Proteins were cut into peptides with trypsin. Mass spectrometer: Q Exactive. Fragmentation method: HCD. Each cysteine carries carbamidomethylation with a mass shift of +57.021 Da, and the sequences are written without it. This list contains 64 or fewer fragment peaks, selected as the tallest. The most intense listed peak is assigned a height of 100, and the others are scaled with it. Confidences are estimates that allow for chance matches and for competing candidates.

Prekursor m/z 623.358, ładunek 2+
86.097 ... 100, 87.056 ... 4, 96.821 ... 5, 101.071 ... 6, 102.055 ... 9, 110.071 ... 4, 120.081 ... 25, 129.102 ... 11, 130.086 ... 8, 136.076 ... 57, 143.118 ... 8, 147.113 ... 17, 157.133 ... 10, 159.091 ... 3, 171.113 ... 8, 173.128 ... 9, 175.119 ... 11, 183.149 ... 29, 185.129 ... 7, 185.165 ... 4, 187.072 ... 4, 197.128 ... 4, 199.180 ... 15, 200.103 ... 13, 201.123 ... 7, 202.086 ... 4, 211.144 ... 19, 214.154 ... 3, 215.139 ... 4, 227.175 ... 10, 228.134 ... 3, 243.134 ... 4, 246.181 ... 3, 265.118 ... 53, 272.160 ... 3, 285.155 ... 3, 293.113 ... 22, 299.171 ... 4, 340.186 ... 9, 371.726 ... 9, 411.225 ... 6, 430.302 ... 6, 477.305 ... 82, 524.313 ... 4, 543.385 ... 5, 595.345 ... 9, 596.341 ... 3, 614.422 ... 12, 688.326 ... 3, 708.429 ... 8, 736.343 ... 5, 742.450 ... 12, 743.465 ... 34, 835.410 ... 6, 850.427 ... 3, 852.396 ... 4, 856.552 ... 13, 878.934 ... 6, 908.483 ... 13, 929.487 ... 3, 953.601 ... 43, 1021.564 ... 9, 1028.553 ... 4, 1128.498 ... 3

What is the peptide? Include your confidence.
YEPLEAIALVK, almost certain, 99%

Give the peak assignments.
m/z 147.113: y1
m/z 246.181: y2
m/z 430.302: y4
m/z 543.385: y5
m/z 614.422: y6
m/z 743.465: y7
m/z 856.552: y8
m/z 953.601: y9
m/z 477.305: y9++
m/z 293.113: b2
m/z 129.102: y1-H2O
m/z 130.086: y1-NH3
m/z 265.118: a2
m/z 157.133: int. AI-CO
m/z 183.149: int. PL-CO
m/z 185.129: int. AI
m/z 211.144: int. PL
m/z 215.139: int. LE-CO
m/z 243.134: int. LE
m/z 340.186: int. EPL
m/z 411.225: int. PLEA
m/z 595.345: int. PLEAIA
m/z 86.097: immonium L/I
m/z 102.055: immonium E
m/z 136.076: immonium Y